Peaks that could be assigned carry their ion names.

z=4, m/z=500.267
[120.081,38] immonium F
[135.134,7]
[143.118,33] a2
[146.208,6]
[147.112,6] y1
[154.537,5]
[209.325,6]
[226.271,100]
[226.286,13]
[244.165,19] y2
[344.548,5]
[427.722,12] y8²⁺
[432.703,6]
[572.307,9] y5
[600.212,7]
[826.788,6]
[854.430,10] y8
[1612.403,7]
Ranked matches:
* AVFAFLTHGTVPGQEQAPK - 0.60

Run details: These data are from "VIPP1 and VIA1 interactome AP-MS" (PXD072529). Species listed for the study: Synechocystis sp. PCC 6803 and Chlamydomonas reinhardtii. Digested with trypsin. Fragment ions were generated by HCD.